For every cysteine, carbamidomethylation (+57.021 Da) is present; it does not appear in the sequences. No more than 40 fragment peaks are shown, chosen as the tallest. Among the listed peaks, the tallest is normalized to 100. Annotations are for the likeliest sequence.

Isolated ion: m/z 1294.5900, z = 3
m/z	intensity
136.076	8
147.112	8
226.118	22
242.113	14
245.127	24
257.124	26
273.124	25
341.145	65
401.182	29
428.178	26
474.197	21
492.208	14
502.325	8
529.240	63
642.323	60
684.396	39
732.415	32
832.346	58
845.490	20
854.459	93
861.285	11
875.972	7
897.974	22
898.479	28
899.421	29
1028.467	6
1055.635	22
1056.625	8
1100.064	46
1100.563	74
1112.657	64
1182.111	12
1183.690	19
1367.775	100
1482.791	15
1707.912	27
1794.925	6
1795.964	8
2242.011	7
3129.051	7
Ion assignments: 147.112 -> y1; 502.325 -> y4; 732.415 -> y6; 845.490 -> y7; 1055.635 -> y9; 1112.657 -> y10; 1183.690 -> y11; 1367.775 -> y13; 684.396 -> y13++; 1482.791 -> y14; 1707.912 -> y16; 854.459 -> y16++; 1794.925 -> y17; 897.974 -> y17++; 1100.064 -> y21++; 273.124 -> b2-H2O; 401.182 -> b3-H2O; 529.240 -> b4-H2O; 642.323 -> b5-H2O; 899.421 -> b7-H2O; 1028.467 -> b8-H2O; 226.118 -> internal-PQ; 242.113 -> internal-PGS; 257.124 -> internal-QQ; 341.145 -> internal-PQD; 428.178 -> internal-SPQD; 492.208 -> internal-PGSYS; 136.076 -> immonium Y; 898.479 -> y17++ isotope; 1100.563 -> y21++ isotope
Best match: (ac)-TFQQIQEEEDDDYPGSYSPQDPSAGPLLTEELIK
Certainty: 0.90
Alternative assignments: none
Modifications: acetylation on the N-terminus
Theoretical neutral mass: 3880.7691 Da
Precursor error: -5.4 ppm
Explained intensity: 86%
Bond coverage: 12 of 33
Protein: Regulation of nuclear pre-mRNA domain-containing protein 1B (RPRD1B, Q9NQG5)
Order not shown by the fragments: T1-Y13, P14-Y17, P19-Q20, P22-S23, P26-L27, T29-E30, E31-I33

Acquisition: Origin (species): Homo sapiens. Digestion protease: trypsin. Frag. method: HCD.